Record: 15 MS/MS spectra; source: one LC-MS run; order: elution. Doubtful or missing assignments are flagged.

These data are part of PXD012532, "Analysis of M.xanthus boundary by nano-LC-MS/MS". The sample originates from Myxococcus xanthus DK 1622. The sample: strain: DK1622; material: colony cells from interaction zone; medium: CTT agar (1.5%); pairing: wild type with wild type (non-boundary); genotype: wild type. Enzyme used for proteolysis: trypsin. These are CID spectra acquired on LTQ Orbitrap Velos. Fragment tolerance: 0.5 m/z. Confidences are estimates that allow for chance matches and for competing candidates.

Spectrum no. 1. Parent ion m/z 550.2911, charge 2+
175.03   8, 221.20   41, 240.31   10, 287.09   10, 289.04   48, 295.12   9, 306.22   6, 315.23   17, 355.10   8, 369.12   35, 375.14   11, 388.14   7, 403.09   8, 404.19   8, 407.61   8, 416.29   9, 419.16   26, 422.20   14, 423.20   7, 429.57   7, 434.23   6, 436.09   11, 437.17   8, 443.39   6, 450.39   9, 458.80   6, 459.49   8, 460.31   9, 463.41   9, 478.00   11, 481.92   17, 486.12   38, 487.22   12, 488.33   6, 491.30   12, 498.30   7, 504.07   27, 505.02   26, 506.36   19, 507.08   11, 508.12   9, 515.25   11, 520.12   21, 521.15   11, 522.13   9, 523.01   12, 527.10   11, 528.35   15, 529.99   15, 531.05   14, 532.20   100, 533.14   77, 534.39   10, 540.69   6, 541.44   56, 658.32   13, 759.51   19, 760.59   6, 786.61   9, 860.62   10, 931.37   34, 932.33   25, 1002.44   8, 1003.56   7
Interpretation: PAATTNGATPAK (90%)
Modified residues: none
Protein: Tetratricopeptide repeat protein (MXAN_4870, Q1D2U5)
Organism: Myxococcus xanthus
Marked peaks:
541.44  parent-H2O^2
931.37  y10
932.33  y10 13C
759.51  y8
315.23  y3
658.32  y7
240.31  b3
860.62  y9
416.29  y4
1002.44  y11
760.59  y8 13C

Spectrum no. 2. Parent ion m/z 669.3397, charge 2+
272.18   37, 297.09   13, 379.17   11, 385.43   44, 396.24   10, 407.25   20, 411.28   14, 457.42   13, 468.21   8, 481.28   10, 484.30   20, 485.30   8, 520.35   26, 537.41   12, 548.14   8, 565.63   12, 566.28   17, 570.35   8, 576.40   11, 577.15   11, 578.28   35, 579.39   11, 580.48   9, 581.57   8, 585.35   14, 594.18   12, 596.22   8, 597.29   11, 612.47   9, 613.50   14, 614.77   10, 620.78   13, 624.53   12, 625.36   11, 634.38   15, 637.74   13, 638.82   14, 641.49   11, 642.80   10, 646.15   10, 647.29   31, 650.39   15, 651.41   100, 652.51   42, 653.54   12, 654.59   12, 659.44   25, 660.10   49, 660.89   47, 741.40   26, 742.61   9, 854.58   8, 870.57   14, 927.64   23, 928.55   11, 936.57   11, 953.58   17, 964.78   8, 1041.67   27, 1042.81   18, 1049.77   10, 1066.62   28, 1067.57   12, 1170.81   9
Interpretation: PAQNGEQEVLPR (99%)
Modified residues: none
Protein: Protease DO family protein (MXAN_0934, Q1DDS8)
Organism: Myxococcus xanthus
Marked peaks:
660.10  parent-H2O^2
385.43  y3
272.18  y2
1066.62  b10
1041.67  y9
741.40  y6
927.64  y8
484.30  y4
1042.81  y9 13C
953.58  b9
870.57  y7
613.50  y5
411.28  b4
1067.57  b10 13C
597.29  b6
928.55  y8 13C
936.57  b9-NH3
854.58  b8
468.21  b5
485.30  y4 13C

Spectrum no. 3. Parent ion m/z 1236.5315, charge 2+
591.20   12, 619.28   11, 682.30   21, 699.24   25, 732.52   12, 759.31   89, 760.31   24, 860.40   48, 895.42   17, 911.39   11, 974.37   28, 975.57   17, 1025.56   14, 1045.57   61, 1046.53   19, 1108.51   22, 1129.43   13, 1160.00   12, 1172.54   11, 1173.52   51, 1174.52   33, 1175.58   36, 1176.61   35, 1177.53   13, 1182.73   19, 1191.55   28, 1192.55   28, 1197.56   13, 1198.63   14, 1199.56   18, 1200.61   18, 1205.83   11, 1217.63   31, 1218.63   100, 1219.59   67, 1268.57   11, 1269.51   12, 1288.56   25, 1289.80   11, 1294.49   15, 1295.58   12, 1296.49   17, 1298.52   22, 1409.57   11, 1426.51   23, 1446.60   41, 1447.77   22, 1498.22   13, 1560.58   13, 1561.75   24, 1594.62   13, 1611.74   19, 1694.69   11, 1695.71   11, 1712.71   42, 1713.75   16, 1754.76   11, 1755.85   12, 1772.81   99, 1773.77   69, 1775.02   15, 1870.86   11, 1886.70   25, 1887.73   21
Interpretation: VDAGELNPNDSADGAANTPAGQAC[Carbamidomethyl]R selected as M+1 (90%)
Modified residues: carbamidomethylation on C24
Protein: Lipoprotein (MXAN_0962, Q1DDQ0)
Organism: Myxococcus xanthus
Marked peaks:
1772.81  y18
759.31  y7
1773.77  y18 13C
1045.57  y10
1173.52  y12
860.40  y8
1712.71  b18
1446.60  y15
1174.52  y12 13C
974.37  y9
1886.70  y19
1288.56  y13
699.24  b7
1561.75  y16
760.31  y7 13C
1426.51  b15
1298.52  b13
1447.77  y15 13C
682.30  b7-NH3
1887.73  y19 13C
1046.53  y10 13C
1611.74  b17
975.57  y9 13C
1713.75  b18 13C
1025.56  b10
1594.62  b17-NH3
591.20  y5
1755.85  y18-H2O 13C
1409.57  b15-NH3
1754.76  y18-H2O
1694.69  b18-H2O

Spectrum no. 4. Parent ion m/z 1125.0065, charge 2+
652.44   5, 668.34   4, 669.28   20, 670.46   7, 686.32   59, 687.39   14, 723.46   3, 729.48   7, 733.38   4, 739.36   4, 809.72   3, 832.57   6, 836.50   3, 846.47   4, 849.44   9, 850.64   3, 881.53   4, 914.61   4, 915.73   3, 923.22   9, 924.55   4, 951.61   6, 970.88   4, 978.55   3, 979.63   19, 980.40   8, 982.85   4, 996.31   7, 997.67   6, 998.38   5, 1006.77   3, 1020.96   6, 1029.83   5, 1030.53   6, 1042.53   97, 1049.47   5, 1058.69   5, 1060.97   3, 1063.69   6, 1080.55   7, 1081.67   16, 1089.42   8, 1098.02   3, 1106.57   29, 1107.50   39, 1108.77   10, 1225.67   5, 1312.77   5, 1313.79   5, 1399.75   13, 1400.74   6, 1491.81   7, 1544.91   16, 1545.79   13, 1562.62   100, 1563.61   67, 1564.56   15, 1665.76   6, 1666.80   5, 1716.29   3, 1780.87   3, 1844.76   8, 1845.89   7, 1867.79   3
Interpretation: unknown

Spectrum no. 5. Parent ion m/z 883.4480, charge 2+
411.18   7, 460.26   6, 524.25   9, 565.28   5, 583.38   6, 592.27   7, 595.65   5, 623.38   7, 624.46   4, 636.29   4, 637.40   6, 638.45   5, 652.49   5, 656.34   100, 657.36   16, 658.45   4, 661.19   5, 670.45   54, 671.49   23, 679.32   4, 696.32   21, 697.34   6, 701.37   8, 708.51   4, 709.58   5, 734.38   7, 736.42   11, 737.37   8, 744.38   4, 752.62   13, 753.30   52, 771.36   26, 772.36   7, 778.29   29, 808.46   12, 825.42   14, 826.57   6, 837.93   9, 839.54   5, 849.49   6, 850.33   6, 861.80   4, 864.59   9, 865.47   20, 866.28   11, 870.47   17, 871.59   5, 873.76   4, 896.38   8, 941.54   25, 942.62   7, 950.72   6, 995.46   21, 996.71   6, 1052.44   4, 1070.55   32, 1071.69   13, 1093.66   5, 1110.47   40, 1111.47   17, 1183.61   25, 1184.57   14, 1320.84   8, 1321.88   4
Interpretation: FNPSHLEAVDPVVEGR (99%)
Modified residues: none
Protein: oxoglutarate dehydrogenase (succinyl-transferring) (sucA, Q1CZK3)
Organism: Myxococcus xanthus
Marked peaks:
656.34  y6
753.30  y14^2 or y7-H2O
1110.47  b10
1070.55  y10
771.36  y7
1183.61  y11
941.54  y9
696.32  b6
995.46  b9
1111.47  b10 13C
870.47  y8
657.36  y6 13C
1184.57  y11 13C
825.42  b7
1071.69  y10 13C
808.46  b7-NH3
1320.84  y12
896.38  b8
942.62  y9 13C
772.36  y7 13C
592.27  y11^2
460.26  y4
826.57  b7 13C
697.34  b6 13C
871.59  y8 13C
565.28  b5-H2O
1321.88  y12 13C
1052.44  y10-H2O
679.32  b6-NH3

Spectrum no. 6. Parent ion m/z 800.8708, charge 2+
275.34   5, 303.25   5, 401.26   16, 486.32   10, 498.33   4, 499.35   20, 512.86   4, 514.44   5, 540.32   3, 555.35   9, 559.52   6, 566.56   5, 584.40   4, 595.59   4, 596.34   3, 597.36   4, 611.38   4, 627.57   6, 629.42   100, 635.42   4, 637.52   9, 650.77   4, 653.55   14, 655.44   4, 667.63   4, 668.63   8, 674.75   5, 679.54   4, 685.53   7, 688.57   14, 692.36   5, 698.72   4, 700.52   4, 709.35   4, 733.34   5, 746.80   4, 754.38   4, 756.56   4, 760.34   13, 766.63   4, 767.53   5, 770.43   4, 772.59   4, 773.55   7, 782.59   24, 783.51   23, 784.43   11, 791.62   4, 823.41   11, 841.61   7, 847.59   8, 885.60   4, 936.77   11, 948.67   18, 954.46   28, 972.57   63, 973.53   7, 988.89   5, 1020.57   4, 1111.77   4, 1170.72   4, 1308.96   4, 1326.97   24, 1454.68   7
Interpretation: IMTSGYTSMPTGVGAQ (99%)
Modified residues: none
Protein: Conserved domain protein (MXAN_5024, Q1D2E4)
Organism: Myxococcus xanthus
Marked peaks:
629.42  y7
972.57  b9
954.46  b9-H2O
1326.97  b13
948.67  y10
653.55  b6
760.34  y8
823.41  b8-H2O
847.59  y9
1454.68  b15
841.61  b8
973.53  b9 13C
275.34  y3
514.44  y6-H2O
1170.72  b11
754.38  b7
1111.77  y11
635.42  b6-H2O

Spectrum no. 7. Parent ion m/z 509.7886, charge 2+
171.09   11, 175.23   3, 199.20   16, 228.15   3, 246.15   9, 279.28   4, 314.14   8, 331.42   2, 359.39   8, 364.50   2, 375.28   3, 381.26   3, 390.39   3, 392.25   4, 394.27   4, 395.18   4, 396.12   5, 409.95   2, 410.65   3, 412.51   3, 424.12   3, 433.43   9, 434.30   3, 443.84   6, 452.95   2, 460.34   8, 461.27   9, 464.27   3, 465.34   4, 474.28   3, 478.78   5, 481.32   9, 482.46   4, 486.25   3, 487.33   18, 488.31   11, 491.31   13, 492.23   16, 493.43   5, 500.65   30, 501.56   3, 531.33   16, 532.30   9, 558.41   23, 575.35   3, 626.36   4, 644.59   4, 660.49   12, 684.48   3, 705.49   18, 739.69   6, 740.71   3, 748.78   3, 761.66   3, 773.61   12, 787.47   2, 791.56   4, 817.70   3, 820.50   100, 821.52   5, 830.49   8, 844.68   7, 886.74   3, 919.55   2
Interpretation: VVDFAQLAR (99%)
Modified residues: none
Protein: Lipoprotein (MXAN_7039, Q1CWS1)
Organism: Myxococcus xanthus
Marked peaks:
820.50  y7
558.41  y5
487.33  y4
705.49  y6
199.20  b2
660.49  b6
773.61  b7
461.27  b4
246.15  y2
314.14  b3
460.34  y8^2
359.39  y3
821.52  y7 13C
175.23  y1
919.55  y8

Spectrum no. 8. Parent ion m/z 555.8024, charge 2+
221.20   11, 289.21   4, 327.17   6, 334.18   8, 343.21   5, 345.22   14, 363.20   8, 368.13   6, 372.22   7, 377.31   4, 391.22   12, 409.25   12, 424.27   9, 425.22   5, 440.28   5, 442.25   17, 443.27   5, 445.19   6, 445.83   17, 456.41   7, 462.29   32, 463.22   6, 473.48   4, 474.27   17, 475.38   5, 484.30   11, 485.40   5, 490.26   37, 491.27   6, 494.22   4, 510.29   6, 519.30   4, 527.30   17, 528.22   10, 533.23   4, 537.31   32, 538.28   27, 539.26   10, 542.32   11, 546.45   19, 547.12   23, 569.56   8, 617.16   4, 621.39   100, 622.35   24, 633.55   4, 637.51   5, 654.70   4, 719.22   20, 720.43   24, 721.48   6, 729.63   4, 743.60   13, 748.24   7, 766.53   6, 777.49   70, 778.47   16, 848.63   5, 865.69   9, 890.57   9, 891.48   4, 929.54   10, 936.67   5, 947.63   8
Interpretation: YGLGVFEGIR (99%)
Modified residues: none
Protein: Branched-chain-amino-acid aminotransferase (ilvE, Q1D827)
Organism: Myxococcus xanthus
Marked peaks:
621.39  y5
777.49  y7
490.26  b5
462.29  a5
720.43  y6
622.35  y5 13C
547.12  parent-H2O^2
474.27  y4
445.83  y8^2
778.47  y7 13C
345.22  y3
391.22  b4
221.20  b2
929.54  y9-H2O
890.57  y8
947.63  y9
363.20  a4
334.18  b3
491.27  b5 13C
721.48  y6 13C
327.17  y3-H2O
766.53  b7
637.51  b6
475.38  y4 13C
891.48  y8 13C

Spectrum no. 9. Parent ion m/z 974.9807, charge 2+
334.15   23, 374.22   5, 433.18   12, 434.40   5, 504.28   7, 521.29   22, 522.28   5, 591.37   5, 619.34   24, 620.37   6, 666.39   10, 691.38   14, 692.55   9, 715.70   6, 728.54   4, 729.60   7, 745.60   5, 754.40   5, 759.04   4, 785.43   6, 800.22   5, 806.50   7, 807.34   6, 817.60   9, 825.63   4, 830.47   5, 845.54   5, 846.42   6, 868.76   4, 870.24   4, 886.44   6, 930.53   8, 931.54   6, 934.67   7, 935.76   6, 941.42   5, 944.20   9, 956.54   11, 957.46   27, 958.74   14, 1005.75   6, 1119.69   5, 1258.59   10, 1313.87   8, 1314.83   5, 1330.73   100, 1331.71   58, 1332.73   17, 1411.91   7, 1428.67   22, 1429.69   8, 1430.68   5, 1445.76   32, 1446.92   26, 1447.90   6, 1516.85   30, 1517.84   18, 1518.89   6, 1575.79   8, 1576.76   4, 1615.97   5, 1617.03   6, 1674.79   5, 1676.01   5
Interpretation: FWVADPNNAQDGIFVQK (99%)
Modified residues: none
Protein: Uncharacterized protein (MXAN_2595, Q1D959)
Organism: Myxococcus xanthus
Marked peaks:
1330.73  y12
1331.71  y12 13C
1445.76  y13
1516.85  y14
1446.92  y13 13C
619.34  b5
334.15  b2
1428.67  b13
521.29  y4
1517.84  y14 13C
691.38  y6
433.18  b3
1258.59  b11
1575.79  b14
1429.69  b13 13C
806.50  y7
934.67  y8
620.37  b5 13C
591.37  a5
522.28  y4 13C
830.47  b7
1119.69  y10
374.22  y3
1615.97  y15
1674.79  b15
759.04  y14^2
1576.76  b14 13C

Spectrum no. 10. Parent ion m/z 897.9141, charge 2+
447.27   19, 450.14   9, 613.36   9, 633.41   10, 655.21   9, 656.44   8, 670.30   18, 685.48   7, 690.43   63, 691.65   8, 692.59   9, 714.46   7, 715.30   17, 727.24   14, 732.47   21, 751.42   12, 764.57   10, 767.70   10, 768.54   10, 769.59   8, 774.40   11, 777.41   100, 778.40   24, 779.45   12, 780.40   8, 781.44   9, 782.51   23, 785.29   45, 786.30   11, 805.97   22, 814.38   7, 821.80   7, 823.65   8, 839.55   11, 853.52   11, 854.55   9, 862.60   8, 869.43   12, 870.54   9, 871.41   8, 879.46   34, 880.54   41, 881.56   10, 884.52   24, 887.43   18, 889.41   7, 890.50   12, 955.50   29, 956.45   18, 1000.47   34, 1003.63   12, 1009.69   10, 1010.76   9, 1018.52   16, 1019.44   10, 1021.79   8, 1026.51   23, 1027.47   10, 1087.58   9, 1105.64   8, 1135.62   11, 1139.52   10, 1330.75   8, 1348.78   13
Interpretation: ALDIN[Deamidated]QLAAVDGYDC[Carbamidomethyl]R (50%); else ALDINQ[Deamidated]LAAVDGYDC[Carbamidomethyl]R (40%); else ALDINQLAAVDGYDC[Carbamidomethyl]R selected as M+1 (5%)
Protein: Malate dehydrogenase (mdh, Q6ZZC6)
Organism: Myxococcus xanthus
Marked peaks, assuming the first:
785.29  y6
955.50  y8
884.52  y7
1026.51  y9
805.97  y14^2
670.30  y5
956.45  y8 13C
751.42  b7-H2O
786.30  y6 13C
1139.52  y10
1027.47  y9 13C
613.36  y4
450.14  y3
862.60  y15^2
656.44  b6

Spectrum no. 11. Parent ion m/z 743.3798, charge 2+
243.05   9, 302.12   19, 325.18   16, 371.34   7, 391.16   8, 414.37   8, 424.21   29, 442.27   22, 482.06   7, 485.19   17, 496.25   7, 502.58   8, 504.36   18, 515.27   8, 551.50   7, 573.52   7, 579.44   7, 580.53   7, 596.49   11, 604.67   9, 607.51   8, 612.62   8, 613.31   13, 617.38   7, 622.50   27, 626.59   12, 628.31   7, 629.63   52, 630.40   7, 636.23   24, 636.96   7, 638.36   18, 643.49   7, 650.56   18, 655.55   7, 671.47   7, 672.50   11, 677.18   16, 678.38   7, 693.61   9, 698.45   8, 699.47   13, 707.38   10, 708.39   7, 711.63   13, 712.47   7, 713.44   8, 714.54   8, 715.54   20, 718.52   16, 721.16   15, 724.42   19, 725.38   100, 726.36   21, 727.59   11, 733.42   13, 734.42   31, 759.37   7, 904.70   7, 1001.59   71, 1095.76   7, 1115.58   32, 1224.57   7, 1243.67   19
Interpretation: IEQNPWTLLEDK (99%)
Modified residues: none
Protein: Small ribosomal subunit protein bS1 (rpsA, Q1D5U8)
Organism: Myxococcus xanthus
Marked peaks:
1001.59  y8
1115.58  y9
734.42  parent-H2O^2
622.50  y10^2
1243.67  y10
504.36  y4
485.19  b4
718.52  y6
243.05  b2
391.16  y3
617.38  y5
1095.76  b9
1224.57  b10
371.34  b3

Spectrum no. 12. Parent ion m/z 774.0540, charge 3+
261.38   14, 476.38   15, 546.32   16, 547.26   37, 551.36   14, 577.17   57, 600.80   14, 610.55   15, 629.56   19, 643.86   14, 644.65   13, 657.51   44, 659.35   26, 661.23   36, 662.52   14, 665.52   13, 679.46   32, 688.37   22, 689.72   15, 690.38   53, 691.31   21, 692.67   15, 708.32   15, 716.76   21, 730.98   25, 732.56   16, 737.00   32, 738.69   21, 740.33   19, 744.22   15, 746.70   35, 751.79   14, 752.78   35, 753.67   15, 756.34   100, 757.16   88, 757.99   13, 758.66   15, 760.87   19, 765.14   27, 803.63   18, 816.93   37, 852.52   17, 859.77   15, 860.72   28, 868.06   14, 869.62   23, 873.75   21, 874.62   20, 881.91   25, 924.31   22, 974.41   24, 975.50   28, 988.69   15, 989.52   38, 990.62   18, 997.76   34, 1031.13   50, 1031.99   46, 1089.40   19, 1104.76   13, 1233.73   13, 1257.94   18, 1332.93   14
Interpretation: GTTDWKDVAGSDVIIITAGM[Oxidation]PR selected as M+1 (40%)
Marked peaks:
547.26  y5
974.41  b9
758.66  y15^2
476.38  y4

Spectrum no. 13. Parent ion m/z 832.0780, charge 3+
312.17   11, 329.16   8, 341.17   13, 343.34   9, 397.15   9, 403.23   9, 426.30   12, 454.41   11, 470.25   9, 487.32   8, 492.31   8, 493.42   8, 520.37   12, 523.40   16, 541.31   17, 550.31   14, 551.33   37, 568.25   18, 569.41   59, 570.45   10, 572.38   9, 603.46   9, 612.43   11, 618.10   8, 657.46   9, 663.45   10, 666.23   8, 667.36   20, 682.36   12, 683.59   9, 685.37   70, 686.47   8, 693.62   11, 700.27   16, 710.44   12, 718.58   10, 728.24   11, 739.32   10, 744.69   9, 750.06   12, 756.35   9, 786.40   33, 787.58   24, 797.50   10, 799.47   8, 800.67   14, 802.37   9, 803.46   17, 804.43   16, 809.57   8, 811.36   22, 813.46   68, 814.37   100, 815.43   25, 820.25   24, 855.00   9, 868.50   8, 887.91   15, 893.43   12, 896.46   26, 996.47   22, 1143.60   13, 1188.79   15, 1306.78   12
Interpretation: PLTDPWTGQFYGDETTPLTNLK (90%)
Modified residues: none
Protein: TonB dependent receptor (MXAN_4559, Q1D3P6)
Organism: Myxococcus xanthus
Marked peaks:
814.37  y14^2
685.37  y6
786.40  y7
811.36  b7
996.47  b9
667.36  y6-H2O or y12-H2O^2
1188.79  y11
1143.60  b10
1306.78  b11
750.06  y13^2
893.43  y16^2
710.44  b6
682.36  b12^2 or a6
312.17  b3
343.34  y6^2
855.00  b15^2
686.47  y6 13C
868.50  b8

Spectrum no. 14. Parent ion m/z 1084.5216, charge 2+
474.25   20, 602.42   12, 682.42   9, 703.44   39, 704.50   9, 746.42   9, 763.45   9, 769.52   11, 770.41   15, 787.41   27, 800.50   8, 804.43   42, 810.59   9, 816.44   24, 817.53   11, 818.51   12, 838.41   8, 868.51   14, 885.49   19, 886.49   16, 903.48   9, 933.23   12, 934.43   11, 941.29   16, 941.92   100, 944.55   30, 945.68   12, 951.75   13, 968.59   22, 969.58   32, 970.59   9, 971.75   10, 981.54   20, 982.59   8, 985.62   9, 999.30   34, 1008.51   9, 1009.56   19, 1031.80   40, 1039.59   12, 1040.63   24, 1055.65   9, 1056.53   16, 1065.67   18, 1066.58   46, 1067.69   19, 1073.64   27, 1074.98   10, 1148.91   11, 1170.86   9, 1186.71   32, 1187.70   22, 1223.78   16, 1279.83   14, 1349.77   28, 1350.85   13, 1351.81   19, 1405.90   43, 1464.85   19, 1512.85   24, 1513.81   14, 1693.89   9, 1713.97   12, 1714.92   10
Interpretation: VADPAGGSYYLEQLTQDIAR selected as M+1 (90%)
Modified residues: none
Protein: Methylmalonyl-CoA mutase, beta subunit (mutA, Q1DA38)
Organism: Myxococcus xanthus
Marked peaks:
941.92  y17^2
1066.58  a11
703.44  y6
999.30  y18^2
1186.71  y10
944.55  y8
1349.77  y11
1073.64  y9
816.44  y7
1512.85  y12
1187.70  y10 13C
981.54  b10
474.25  y4
1464.85  b14
1351.81  b13
1513.81  y12 13C
1350.85  y11 13C
945.68  y8 13C
818.51  b9
602.42  y5
1713.97  y15
817.53  y7 13C
1714.92  y15 13C
1074.98  parent-H2O^2
1693.89  b16
1055.65  y9-H2O
704.50  y6 13C
800.50  b9-H2O or y13^2
982.59  b10 13C

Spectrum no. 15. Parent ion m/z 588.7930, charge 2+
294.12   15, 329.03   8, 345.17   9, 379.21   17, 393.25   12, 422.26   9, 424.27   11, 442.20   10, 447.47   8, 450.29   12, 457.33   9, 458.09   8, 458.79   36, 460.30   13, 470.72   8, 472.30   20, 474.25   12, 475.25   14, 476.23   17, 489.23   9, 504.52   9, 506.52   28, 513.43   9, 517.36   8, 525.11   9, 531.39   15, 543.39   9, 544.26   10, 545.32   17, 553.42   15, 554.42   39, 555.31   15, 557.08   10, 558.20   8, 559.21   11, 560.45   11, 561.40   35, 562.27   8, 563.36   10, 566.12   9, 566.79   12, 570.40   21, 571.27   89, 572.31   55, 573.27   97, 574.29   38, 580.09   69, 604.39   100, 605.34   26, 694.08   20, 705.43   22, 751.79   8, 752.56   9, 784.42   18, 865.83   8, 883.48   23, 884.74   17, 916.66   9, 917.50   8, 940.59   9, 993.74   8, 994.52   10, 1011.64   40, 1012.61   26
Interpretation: WVWTPNVGAF (99%)
Modified residues: none
Protein: Uncharacterized protein (MXAN_4641, Q1D3G6)
Organism: Myxococcus xanthus
Marked peaks:
604.39  y6
573.27  b4
580.09  parent-H2O^2
1011.64  b9
574.29  b4 13C
1012.61  b9 13C
605.34  y6 13C
883.48  b7
705.43  y7
472.30  b3
784.42  b6
545.32  a4
294.12  y3
393.25  y4
994.52  b9-NH3
940.59  b8
993.74  b9-H2O